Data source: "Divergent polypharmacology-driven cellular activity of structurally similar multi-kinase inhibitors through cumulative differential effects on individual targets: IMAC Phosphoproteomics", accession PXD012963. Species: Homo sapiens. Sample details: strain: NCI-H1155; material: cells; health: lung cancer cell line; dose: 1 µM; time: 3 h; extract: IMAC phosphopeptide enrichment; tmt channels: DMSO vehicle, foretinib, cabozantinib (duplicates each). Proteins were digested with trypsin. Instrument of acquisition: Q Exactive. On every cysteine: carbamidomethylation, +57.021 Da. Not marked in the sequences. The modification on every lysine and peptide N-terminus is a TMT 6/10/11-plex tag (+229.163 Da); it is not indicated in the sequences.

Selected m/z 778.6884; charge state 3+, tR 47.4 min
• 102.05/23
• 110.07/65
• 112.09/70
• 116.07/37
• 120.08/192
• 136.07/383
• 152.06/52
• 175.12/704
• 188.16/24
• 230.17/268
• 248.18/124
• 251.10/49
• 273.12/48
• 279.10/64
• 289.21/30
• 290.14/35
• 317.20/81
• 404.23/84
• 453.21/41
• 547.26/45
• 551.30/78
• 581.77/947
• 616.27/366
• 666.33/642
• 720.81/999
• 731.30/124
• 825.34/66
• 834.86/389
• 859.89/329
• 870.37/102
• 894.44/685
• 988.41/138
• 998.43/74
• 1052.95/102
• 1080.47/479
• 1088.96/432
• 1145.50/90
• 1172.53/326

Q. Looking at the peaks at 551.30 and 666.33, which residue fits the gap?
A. A residue mass of 115.03, that of aspartate (D), matches the observed gap of 115.03.

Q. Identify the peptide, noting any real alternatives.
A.
#1 SSFDLDYDFQRDYYDR - 99%

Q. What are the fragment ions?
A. 112.09 immonium R-17, 120.08 immonium F, 136.07 immonium Y, 175.12 y1, 230.17 cleaved tag, 251.10 int. DY-28, 273.12 y2-17, 279.10 int. DY, 289.21 a1, 290.14 y2, 317.20 b1, 404.23 b2, 453.21 y3, 547.26 int. DFQR, 551.30 b3, 581.77 y8(2+), 616.27 y4, 666.33 b4, 720.81 y10(2+), 731.30 y5, 834.86 y12(2+), 859.89 b12(2+), 870.37 y6-17, 894.44 b6, 998.43 y7-17, 1080.47 b15(2+), 1145.50 y8-17, 1172.53 b8